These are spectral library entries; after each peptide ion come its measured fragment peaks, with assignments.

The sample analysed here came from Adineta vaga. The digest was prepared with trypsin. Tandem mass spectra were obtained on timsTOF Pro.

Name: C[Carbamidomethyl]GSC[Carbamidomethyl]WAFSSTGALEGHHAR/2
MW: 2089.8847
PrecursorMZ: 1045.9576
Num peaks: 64
235.15 442
246.16 291 y2
305.10 289 b3
383.22 234 y3
414.27 234
455.19 326
466.13 297
467.12 193
483.26 242
506.24 257
574.21 211
577.30 523 y5
578.24 234
590.26 193
613.80 271
623.21 341 a5
632.23 228
639.20 231
651.20 323 b5
694.24 214 a6
697.30 240
704.22 280 b6-H2O
706.22 228
706.33 303 y6
707.35 369
722.24 710 b6
723.23 283
780.42 202
820.43 309
824.28 237
841.40 263
869.30 390 b7
890.48 294 y8
900.94 254
902.45 274
937.42 222 y17^2
947.49 237 y9
948.48 574
964.11 225
996.55 266
998.00 300
1024.97 312
1027.94 341
1037.45 488 prec-NH3^2
1037.49 240
1037.95 999 prec-NH3^2 isotope
1038.04 352
1038.52 378
1038.94 251
1043.37 344 b9
1047.99 323
1048.06 476
1048.09 225
1048.49 823
1049.02 436
1135.53 208
1201.58 312
1201.63 234
1222.60 889 y12
1223.59 566
1224.61 237
1370.68 381
1440.70 352 y14
1626.81 271
Estimated probability: 99%